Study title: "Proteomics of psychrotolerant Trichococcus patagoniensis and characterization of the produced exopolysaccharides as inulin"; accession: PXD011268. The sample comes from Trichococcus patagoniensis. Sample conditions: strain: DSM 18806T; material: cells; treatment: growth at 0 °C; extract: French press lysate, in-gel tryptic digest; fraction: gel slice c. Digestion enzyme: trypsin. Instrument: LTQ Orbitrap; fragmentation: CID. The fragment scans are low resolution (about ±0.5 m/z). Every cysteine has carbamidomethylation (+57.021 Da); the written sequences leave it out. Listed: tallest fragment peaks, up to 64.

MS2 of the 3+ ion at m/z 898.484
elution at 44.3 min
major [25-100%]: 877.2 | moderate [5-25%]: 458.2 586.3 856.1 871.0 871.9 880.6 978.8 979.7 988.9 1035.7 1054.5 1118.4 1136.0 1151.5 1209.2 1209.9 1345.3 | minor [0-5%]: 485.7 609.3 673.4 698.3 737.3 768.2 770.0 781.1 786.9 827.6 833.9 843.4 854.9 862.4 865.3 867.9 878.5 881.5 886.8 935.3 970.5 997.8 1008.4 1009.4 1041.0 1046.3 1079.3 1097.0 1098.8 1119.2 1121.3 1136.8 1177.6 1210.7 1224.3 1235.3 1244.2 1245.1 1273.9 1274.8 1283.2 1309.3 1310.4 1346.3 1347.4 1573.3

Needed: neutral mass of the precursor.
2692.430 Da = 3 × (m/z − 1.00728).

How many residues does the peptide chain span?
It contains 24 residues.

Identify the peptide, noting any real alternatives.
  M(+15.99)KM(+15.99)NSISAILNLTEDETALKPLTK, probability 99%

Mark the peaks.
y4 458.2 | y5 586.3 | y12(2+) 673.4 | y14(2+) 786.9 | y19(2+) 1035.7 | y22(2+) 1209.9 | b6 737.3 | b9 1008.4 | b19(2+) 1054.5 | b20(2+) 1118.4 | b8-H2O 877.2 | b9 iso1 1009.4

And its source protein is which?
Glucose-1-phosphate adenylyltransferase (C8U37_105120, A0A2T5IN24), residues 1 to 24.

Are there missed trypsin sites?
Missed sites: 1, after K2.

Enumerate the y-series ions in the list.
y4, y5, y12, y14, y19 and y22.